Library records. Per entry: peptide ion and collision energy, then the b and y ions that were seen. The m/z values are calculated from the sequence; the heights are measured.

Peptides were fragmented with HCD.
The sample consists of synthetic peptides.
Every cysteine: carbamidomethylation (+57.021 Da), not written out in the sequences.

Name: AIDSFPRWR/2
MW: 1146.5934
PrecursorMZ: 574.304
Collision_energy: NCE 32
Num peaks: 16
175.119 15 y_1
185.128 13 b_2
300.155 6 b_3
307.680 7 y_4++
361.198 5 y_2
381.214 6 y_5++
387.187 6 b_4
424.730 100 y_6++
482.243 13 y_7++
538.785 6 y_8++
614.352 11 y_4
761.421 3 y_5
787.410 5 b_7
848.453 4 y_6
963.480 11 y_7
973.489 4 b_8

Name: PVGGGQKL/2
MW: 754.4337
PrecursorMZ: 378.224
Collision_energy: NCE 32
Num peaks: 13
132.102 12 y_1
197.128 44 b_2
254.150 12 b_3
260.197 69 y_2
311.171 6 b_4
368.193 11 b_5
388.255 3 y_3
445.277 8 y_4
496.251 9 b_6
502.298 15 y_5
559.320 100 y_6
624.346 3 b_7
658.388 56 y_7

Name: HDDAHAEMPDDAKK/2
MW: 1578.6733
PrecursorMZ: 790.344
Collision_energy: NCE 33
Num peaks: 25
147.113 46 y_1
253.093 89 b_2
275.208 44 y_2
346.245 63 y_3
368.120 59 b_3
439.157 73 b_4
454.172 21 b_8++
461.272 57 y_4
576.216 63 b_5
617.725 31 b_11++
647.253 44 b_6
653.244 50 b_12++
673.352 79 y_6
717.291 43 b_13++
721.814 21 y_13++
776.296 80 b_7
804.392 47 y_7
907.336 100 b_8
933.435 30 y_8
1004.472 91 y_9
1141.531 49 y_10
1212.568 27 y_11
1234.443 63 b_11
1305.480 45 b_12
1327.595 27 y_12

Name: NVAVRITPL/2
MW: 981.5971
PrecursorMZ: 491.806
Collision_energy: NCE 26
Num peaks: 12
214.119 23 b_2
229.155 45 y_2
285.156 6 b_3
330.202 3 y_3
377.732 2 b_7++
540.325 2 b_5
599.388 5 y_5
653.409 3 b_6
698.456 15 y_6
754.457 37 b_7
769.493 100 y_7
868.561 1 y_8

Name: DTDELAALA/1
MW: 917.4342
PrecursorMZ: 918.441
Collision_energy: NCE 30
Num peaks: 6
203.139 23 y_2
332.109 42 b_3
461.151 97 b_4
574.235 52 b_5
645.273 100 b_6
716.310 78 b_7

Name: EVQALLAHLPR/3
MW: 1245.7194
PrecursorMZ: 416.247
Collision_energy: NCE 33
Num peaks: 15
175.119 23 y_1
229.118 5 b_2
261.661 68 y_4++
272.172 57 y_2
297.180 43 y_5++
353.722 47 y_6++
385.256 52 y_3
410.264 23 y_7++
445.782 21 y_8++
509.811 3 y_9++
522.315 76 y_4
593.352 100 y_5
706.436 57 y_6
819.520 19 y_7
890.557 6 y_8

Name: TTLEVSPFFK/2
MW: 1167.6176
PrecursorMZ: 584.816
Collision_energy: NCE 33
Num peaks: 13
147.113 10 y_1
203.103 51 b_2
294.181 31 y_2
316.187 4 b_3
427.226 5 y_7++
441.250 10 y_3
445.229 10 b_4
538.302 89 y_4
625.334 67 y_5
724.403 91 y_6
853.445 100 y_7
966.529 91 y_8
1067.577 5 y_9

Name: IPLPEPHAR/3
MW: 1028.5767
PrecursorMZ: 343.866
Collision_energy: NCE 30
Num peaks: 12
175.119 10 y_1
192.111 4 y_3++
211.144 20 b_2
240.638 30 y_4++
246.156 7 y_2
353.685 39 y_6++
383.215 10 y_3
410.227 5 y_7++
480.268 100 y_4
609.310 11 y_5
706.363 57 y_6
819.447 2 y_7

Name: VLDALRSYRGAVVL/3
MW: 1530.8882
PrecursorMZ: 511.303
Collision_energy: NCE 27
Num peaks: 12
132.102 20 y_1
213.160 8 b_2
231.170 4 y_2
510.801 2 y_9++
537.806 1 b_9++
567.343 1 y_10++
601.836 4 b_11++
602.862 9 y_11++
651.370 58 b_12++
660.375 100 y_12++
700.904 71 b_13++
716.917 45 y_13++

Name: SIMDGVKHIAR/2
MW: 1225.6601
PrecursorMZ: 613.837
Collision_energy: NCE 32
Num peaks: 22
175.119 25 y_1
201.123 55 b_2
246.156 13 y_2
312.701 4 y_5++
332.164 6 b_3
359.240 13 y_3
390.746 44 y_7++
447.191 3 b_4
448.259 23 y_8++
496.299 53 y_4
504.212 4 b_5
513.779 100 y_9++
570.321 11 y_10++
603.281 4 b_6
624.394 48 y_5
723.462 10 y_6
780.484 54 y_7
868.435 2 b_8
895.511 58 y_8
981.519 5 b_9
1026.551 86 y_9
1052.556 4 b_10